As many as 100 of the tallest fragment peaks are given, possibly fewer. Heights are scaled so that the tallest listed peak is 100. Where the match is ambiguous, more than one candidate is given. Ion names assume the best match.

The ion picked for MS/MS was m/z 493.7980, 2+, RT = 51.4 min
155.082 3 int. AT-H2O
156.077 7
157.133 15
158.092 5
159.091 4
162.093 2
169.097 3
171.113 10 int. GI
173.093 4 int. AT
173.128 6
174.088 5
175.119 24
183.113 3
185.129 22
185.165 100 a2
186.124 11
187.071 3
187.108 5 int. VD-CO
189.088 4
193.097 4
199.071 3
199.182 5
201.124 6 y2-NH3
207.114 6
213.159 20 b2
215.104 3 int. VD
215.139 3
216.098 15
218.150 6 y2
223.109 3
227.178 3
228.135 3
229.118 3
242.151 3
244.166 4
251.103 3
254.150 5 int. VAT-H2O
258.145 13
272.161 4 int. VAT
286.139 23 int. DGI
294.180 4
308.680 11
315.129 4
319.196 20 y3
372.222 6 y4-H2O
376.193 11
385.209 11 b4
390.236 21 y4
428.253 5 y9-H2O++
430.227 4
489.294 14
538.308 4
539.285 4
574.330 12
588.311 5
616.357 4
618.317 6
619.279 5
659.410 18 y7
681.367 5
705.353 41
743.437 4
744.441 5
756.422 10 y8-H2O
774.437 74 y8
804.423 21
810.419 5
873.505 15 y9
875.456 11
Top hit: LVDGIVATAK (99%)
Precursor error: +0.7 ppm | Cleavages seen: 7 of 9 | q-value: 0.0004 | Stretches of unproven order: I5-V6, A9-K10
Likely also present: LAVSELSGGR (2+, m/z 494.77): y1 175.119, b2 185.129, y4 376.193, y6 618.317, y7 705.353, y8 804.423, y9 875.456

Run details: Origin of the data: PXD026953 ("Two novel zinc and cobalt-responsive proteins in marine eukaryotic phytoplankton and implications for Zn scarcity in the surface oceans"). Sample details: organism: Thalassiosira pseudonana; strain: CCMP1335; material: whole cells; treatment: cobalt added (no zinc); time: log phase; medium: EDTA-buffered trace metal seawater medium. Protein cleavage by trypsin. Tandem mass spectra were obtained on Q Exactive.